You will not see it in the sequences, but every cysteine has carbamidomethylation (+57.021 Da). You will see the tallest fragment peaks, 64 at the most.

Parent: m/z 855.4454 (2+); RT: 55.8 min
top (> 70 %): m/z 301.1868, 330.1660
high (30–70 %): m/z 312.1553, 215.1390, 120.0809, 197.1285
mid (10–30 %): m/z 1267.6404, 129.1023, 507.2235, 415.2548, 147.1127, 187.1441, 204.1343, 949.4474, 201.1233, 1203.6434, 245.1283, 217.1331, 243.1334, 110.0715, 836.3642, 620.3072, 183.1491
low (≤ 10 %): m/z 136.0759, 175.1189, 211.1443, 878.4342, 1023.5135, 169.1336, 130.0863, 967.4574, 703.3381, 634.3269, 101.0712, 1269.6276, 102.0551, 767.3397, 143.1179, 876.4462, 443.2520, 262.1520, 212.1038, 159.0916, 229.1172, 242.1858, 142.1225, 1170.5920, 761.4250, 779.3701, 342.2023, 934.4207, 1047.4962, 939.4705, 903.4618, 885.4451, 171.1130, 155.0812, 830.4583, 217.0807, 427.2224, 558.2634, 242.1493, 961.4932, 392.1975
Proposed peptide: LTDLPFFDLM[+15.9949]SIPGK
Match confidence: high
Formula: C80H124N16O23S
Calculated monoisotopic mass: 1708.8746 Da
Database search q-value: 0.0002
Observed mass: 1708.876 Da
Stretches of unproven order: L1-T2, L9-I12
Fragment matches:
301.1868	y3+
330.1660	b3+
312.1553	b3-H2O+
215.1390	b2+
120.0809	Imm-F
197.1285	b2-H2O+
1267.6404	y11+
129.1023	y1-H2O+
507.2235	PFFD internal
415.2548	a4+
147.1127	y1+
187.1441	a2+
204.1343	y2+
201.1233	SI internal
1203.6434	y11-CH4SO+
245.1283	PF internal
217.1331	PF-CO internal
620.3072	PFFDL internal
183.1491	LP-CO internal
211.1443	LP internal
1023.5135	y9+
130.0863	y1-NH3+
634.3269	y11++
767.3397	PFFDLM[+15.9949] internal
876.4462	y8+
443.2520	b4+
229.1172	DL internal
1170.5920	y10+
761.4250	y7+
155.0812	PG internal
217.0807	TD internal
427.2224	TDLP internal
392.1975	PFF internal

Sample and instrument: Origin (species): Nicotiana benthamiana. Sample conditions: material: leaf GFP affinity capture eluate; extract: GFP-Trap pull-down, in-gel trypsin digest. The sample was digested using trypsin. The data come from Q Exactive.